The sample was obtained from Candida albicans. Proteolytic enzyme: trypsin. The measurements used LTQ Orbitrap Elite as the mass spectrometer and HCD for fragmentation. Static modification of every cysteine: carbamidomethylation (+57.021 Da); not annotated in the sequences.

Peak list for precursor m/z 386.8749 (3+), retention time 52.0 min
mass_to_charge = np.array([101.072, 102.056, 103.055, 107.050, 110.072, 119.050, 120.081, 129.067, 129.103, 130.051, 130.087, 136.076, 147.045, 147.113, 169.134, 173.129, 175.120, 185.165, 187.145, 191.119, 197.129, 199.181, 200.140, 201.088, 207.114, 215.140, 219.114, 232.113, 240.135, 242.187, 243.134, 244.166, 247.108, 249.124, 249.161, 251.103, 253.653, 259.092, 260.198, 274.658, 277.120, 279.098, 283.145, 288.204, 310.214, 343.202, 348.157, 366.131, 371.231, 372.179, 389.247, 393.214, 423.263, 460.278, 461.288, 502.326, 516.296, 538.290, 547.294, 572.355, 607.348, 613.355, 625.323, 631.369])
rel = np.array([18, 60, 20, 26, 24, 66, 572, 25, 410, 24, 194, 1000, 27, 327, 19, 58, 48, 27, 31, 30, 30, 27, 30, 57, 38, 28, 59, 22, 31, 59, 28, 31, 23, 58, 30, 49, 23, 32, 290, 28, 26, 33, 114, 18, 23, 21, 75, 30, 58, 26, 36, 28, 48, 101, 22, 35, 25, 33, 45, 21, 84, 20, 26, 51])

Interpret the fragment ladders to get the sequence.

The precursor has m/z 386.8749 and charge 3+, which gives a neutral mass of 1157.603 Da.

Beginning at water plus a proton (19.018), read the y ions from the C-terminus:
y1 147.113: +128.095 = K
y2 260.198: +113.085 = L/I
y3 423.263: +163.065 = Y
y4 538.290: +115.027 = D
y5 625.323: +87.033 = S
Remaining mass between the last y ion and MH+: 533.29 = an unread stretch

b series read N-terminus first; origin at a proton (1.007):
b2 242.187: +241.180 = a gap that fits K + L/I (order open)
b3 371.231: +129.044 = E

Across the two ladders, b 371.231 to the complement of y 625.323: 163.06 = Y

Combined: (241.180 Da)EYSDYLK. These steps give only the mass of each gap. Each L may be isoleucine.

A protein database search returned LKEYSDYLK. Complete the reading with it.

LK weighs 241.179, for the gap of 241.180.
Calculated mass 1157.597 Da; observed 1157.603 Da.

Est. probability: 99%
Fragment assignments: 102.056 -> imm. E | 129.103 -> y1-H2O | 130.087 -> y1-NH3 | 136.076 -> imm. Y | 147.113 -> y1 | 242.187 -> b2 | 251.103 -> int YS | 260.198 -> y2 | 279.098 -> int DY | 366.131 -> int YSD | 371.231 -> b3 | 423.263 -> y3 | 538.290 -> y4 | 625.323 -> y5